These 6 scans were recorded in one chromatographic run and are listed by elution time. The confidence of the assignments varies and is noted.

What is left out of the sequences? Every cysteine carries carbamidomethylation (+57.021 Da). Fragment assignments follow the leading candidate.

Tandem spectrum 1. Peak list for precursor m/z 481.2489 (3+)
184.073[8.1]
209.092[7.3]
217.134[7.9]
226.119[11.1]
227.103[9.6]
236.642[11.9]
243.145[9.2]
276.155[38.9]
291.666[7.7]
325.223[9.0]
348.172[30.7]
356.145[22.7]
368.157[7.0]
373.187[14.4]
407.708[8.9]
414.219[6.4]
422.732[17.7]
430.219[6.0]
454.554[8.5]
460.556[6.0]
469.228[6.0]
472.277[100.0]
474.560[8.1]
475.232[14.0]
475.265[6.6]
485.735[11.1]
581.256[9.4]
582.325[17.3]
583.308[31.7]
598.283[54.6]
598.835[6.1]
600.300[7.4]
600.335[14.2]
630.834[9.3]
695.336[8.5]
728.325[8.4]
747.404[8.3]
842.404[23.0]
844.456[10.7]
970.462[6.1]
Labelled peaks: none made
What it could be: unknown

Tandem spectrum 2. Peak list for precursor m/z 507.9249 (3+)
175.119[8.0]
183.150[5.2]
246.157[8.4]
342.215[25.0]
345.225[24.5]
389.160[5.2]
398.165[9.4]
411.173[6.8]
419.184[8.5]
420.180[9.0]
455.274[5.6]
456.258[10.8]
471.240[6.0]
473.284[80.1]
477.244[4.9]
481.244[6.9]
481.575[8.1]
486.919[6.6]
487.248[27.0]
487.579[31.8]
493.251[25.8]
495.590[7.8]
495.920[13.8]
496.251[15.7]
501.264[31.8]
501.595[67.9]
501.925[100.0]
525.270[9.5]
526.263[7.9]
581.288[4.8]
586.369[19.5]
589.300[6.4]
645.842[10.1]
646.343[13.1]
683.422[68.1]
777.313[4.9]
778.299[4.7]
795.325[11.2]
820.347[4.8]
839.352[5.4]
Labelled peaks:
175.119	y_1
246.157	y_2
345.225	y_3
473.284	y_4
586.369	y_5
683.422	y_6
342.215	y_6++
526.263	y_9++
839.352	b_7
455.274	y_4-H2O
456.258	y_4-NH3
581.288	y_10-H2O++
501.925	parent-H2O+++
What it could be:
1. QTLQSEQPLQVAR, carrying an aluminium ion in place of three protons (+23.958 Da) at an undetermined site [90%]
Taxon: Homo sapiens

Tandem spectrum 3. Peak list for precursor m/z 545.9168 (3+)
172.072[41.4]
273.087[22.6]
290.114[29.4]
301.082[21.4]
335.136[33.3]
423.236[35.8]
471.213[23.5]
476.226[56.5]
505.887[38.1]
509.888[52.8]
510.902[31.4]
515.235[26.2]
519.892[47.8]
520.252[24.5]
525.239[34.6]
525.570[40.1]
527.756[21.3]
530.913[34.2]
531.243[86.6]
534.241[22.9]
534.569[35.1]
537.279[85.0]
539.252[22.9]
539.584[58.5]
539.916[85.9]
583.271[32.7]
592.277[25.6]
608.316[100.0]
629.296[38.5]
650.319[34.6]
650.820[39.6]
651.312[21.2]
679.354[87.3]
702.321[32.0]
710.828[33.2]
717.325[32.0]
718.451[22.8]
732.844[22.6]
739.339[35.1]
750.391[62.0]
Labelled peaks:
423.236	y_3
537.279	y_4
608.316	y_5
679.354	y_6
750.391	y_7
651.312	y_12++
732.844	y_13++
172.072	b_2
335.136	b_3
520.252	y_4-NH3
539.916	parent-H2O+++
What it could be:
1. NGYELSPTAAANFTR and an aluminium ion in place of three protons (+23.958 Da), position not fixed by the fragments [90%]
Taxon: Homo sapiens

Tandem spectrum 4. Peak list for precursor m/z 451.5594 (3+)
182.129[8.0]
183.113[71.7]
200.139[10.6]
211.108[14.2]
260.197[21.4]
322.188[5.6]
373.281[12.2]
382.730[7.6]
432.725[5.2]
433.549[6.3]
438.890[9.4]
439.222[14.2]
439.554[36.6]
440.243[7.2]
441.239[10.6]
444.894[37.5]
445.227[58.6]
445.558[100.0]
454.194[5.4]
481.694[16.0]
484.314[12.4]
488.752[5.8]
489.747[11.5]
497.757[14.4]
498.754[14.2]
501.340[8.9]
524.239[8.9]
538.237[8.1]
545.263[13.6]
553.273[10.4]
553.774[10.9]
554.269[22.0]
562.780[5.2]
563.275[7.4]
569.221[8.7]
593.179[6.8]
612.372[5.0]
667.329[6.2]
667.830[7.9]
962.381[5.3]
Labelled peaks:
260.197	y_2
373.281	y_3
501.340	y_4
441.239	y_7++
498.754	y_8++
563.275	y_9++
484.314	y_4-NH3
612.372	y_5-NH3
432.725	y_7-NH3++
489.747	y_8-H2O++
554.269	y_9-H2O++
211.108	b_2-NH3
454.194	b_4-H2O
593.179	b_5-H2O
962.381	b_8-H2O
200.139	a_2
445.558	parent-H2O+++
What it could be:
1. QVEDDIQQLLK, carrying an aluminium ion in place of three protons (+23.958 Da) at an undetermined site [90%]
Taxon: Homo sapiens

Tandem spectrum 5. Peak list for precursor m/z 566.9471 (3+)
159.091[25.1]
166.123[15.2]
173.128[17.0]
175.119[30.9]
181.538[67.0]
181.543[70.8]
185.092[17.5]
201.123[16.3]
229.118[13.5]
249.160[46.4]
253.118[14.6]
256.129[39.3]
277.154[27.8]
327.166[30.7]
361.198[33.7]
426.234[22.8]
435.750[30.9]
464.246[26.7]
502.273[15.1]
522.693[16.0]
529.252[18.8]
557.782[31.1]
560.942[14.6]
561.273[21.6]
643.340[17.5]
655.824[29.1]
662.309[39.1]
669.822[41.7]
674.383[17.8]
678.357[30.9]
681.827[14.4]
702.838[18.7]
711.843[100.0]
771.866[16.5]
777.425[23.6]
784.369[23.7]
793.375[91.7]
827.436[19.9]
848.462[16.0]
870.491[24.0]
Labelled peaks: none made
What it could be: unknown

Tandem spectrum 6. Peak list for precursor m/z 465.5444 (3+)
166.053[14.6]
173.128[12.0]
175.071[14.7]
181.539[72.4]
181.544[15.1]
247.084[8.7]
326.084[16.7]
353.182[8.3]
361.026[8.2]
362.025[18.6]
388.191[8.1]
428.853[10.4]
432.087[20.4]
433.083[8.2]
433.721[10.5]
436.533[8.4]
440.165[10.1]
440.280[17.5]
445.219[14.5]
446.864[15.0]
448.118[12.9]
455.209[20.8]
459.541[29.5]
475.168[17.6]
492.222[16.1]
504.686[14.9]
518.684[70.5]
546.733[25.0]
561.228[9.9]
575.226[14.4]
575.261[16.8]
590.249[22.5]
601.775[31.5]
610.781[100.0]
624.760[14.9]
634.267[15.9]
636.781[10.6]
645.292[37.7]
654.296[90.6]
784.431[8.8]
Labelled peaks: none made
What it could be: none found

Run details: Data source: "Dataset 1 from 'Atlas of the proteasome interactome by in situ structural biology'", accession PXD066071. The biological source of the sample is Homo sapiens. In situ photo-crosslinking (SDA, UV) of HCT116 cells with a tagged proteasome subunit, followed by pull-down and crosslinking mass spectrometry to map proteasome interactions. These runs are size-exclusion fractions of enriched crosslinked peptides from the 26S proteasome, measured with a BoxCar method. Sample conditions: treatment: in situ SDA crosslinking with UV; fraction: SEC fraction 10. The proteins underwent trypsin digestion. Mass spectrometer: Orbitrap Eclipse.